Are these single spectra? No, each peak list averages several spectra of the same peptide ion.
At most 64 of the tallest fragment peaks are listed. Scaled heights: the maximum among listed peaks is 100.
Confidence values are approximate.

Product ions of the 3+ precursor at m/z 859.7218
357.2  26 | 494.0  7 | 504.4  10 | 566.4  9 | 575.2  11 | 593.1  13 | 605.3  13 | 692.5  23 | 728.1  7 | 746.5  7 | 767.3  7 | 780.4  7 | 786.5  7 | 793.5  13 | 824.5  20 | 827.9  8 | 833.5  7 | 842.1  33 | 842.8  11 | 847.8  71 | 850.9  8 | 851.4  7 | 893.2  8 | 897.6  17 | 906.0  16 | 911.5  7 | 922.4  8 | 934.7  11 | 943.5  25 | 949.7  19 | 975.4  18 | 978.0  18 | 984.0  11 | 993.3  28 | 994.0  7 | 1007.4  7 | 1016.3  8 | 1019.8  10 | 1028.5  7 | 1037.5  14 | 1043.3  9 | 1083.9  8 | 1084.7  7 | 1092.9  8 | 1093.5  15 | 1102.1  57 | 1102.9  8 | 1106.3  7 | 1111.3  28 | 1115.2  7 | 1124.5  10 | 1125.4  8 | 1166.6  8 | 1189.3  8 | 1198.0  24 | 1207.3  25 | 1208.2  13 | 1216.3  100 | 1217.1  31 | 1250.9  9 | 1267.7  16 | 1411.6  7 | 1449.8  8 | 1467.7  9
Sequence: DSFGSVSSGSNVSSIEDETSTM[+15.9949]PLK - almost certain
PTMs: oxidation on M22; Chemical formula: C105H169N27O46S; Monoisotopic mass: 2576.1436 Da; Taxon: Schizosaccharomyces pombe
Explained peaks: {"y3": 357.2, "y4": 504.4, "y5": 605.3, "y6": 692.5, "y7": 793.5, "y8": 922.4, "y9": 1037.5, "y10": 1166.6, "y17²⁺": 906.0, "y18²⁺": 949.7, "y19²⁺": 993.3, "b6": 593.1, "b8": 767.3, "b9": 824.5, "b10": 911.5, "b12": 1124.5, "b15": 1411.6, "b19²⁺": 943.5, "b22²⁺": 1111.3, "b24²⁺": 1216.3, "y19-H2O²⁺": 984.0, "b6-H2O": 575.2, "b11-H2O": 1007.4, "b19-H2O²⁺": 934.7, "b20-H2O²⁺": 978.0, "b21-H2O²⁺": 1028.5, "b22-H2O²⁺": 1102.1, "b24-H2O²⁺": 1207.3, "b12+i": 1125.4}

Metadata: This sample is of Schizosaccharomyces pombe origin. Fragmentation method: CID. Fragment masses are of low resolution, good to about 0.5 m/z.